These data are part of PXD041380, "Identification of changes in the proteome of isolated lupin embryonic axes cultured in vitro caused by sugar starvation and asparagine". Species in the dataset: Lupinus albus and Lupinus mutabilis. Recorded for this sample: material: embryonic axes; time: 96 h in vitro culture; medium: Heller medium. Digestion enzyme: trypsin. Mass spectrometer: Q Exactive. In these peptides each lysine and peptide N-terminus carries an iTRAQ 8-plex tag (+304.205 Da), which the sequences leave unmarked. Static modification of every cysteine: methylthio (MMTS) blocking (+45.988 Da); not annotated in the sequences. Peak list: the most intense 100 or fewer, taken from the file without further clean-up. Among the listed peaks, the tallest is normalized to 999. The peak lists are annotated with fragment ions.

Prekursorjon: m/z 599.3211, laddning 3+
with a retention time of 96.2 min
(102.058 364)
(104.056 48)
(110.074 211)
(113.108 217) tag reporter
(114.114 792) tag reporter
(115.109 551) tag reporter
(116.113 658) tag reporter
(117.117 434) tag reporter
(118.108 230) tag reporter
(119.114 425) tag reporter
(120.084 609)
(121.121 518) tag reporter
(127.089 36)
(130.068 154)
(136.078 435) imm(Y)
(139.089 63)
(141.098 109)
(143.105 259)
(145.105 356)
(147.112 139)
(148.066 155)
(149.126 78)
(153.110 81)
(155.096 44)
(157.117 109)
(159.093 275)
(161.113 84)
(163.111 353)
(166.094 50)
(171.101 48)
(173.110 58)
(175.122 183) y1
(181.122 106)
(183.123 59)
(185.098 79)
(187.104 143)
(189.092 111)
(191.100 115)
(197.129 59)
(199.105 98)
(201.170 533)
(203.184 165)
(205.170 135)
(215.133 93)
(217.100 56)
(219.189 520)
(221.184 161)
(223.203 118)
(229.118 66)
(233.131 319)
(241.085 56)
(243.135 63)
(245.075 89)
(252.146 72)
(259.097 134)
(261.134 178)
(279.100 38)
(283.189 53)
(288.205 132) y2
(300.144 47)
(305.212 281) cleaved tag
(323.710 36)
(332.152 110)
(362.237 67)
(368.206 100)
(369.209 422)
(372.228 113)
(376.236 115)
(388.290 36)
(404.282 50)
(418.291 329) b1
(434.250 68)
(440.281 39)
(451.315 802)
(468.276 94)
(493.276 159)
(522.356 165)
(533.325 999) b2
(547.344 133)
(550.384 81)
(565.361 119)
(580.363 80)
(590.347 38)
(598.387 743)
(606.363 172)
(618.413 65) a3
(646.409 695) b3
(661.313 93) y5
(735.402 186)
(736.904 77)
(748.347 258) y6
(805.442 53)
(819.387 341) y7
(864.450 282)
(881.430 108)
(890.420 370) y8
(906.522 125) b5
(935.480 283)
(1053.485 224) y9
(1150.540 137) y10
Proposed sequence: IDIPYAASEDELR, probability 90%
PTMs: only the fixed ones | Error: +6.0 ppm | Share of listed intensity explained: 41% | Bonds covered: 10 of 12 | Neutral mass: 1794.941 Da